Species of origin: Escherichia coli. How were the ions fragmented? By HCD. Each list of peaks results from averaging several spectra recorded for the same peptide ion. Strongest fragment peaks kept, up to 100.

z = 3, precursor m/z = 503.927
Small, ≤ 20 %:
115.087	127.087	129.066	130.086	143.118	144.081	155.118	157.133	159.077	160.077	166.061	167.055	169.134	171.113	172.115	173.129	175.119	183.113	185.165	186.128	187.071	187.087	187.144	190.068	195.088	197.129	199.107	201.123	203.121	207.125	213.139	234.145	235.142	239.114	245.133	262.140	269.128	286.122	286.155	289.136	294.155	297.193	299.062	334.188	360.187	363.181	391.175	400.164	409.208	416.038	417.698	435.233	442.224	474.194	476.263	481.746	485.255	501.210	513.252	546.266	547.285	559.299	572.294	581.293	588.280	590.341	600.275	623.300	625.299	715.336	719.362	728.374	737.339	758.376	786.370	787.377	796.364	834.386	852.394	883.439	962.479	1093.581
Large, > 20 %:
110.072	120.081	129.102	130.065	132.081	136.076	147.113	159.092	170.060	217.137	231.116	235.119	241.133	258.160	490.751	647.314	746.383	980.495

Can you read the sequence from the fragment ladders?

Neutral mass 1508.759 Da (precursor m/z 503.927, 3+).

The y ions, taken from the C-terminus, build up from water plus a proton (19.018):
y1 147.113: +128.095 = K
y2 262.140: +115.027 = D
y3 409.208: +147.068 = F
y4 546.266: +137.058 = H
y5 647.314: +101.048 = T
y6 746.383: +99.069 = V
y7 883.439: +137.056 = H
y8 980.495: +97.056 = P
y9 1093.581: +113.086 = L/I
MH+ exceeds the last y ion by 416.19, corresponding to an open gap

These singly charged ions give only part of the sequence: (416.19 Da)LPHVTHFDK. Leu and Ile weigh the same, so both are written L.

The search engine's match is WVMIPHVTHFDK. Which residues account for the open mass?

WVM accounts for the 416.19 gap (calc. 416.188).
Calculated mass 1508.760 Da; observed 1508.759 Da.

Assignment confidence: 0.99
Ions assigned: 110.072 -> immonium H | 120.081 -> immonium F | 129.102 -> y1-H2O | 130.086 -> y1-NH3 | 147.113 -> y1 | 159.092 -> immonium W | 258.160 -> a2 | 262.140 -> y2 | 286.155 -> b2 | 334.188 -> internal PHV | 400.164 -> internal HFD | 409.208 -> y3 | 435.233 -> internal PHVT | 442.224 -> y7^2 | 481.746 -> y8-H2O^2 | 485.255 -> internal VTHF | 490.751 -> y8^2 | 501.210 -> internal THFD | 546.266 -> y4 | 572.294 -> internal PHVTH | 647.314 -> y5 | 719.362 -> internal PHVTHF | 728.374 -> y6-H2O | 746.383 -> y6 | 883.439 -> y7 | 962.479 -> y8-H2O | 980.495 -> y8 | 1093.581 -> y9